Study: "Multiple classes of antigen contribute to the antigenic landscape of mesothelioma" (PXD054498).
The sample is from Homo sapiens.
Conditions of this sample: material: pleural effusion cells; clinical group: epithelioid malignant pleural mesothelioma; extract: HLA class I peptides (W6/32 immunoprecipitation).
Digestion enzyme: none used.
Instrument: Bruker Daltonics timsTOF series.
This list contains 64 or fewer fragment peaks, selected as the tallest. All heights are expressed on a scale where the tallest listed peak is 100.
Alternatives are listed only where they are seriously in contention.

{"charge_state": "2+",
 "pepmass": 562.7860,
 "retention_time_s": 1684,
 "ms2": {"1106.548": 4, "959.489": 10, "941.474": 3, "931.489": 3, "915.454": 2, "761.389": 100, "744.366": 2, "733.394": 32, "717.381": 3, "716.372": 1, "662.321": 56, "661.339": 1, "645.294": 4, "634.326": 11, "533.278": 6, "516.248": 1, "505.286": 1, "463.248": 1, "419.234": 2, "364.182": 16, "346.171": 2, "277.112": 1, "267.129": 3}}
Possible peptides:
1) RVYNEVPTF, probability 99%
Elemental formula: C52H77N13O15
Cleavages seen: 6 of 8
Protein match: DnaJ homolog subfamily C member 13 (DNAJC13, O75165)
Protein positions: 1694-1702
Species: Homo sapiens
Residues whose order the peaks leave open: R1-Y3
Fragment annotation: 761.39 (b6) | 662.32 (b5) | 733.39 (a6) | 364.18 (y3) | 634.33 (a5) | 959.49 (b8) | 533.28 (b4) | 645.29 (b5-NH3) | 931.49 (a8) | 267.13 (y2) | 941.47 (b8-H2O) | 346.17 (y3-H2O) | 419.23 (b3) | 744.37 (b6-NH3) | 505.29 (a4) | 516.25 (b4-NH3) | 463.25 (y4)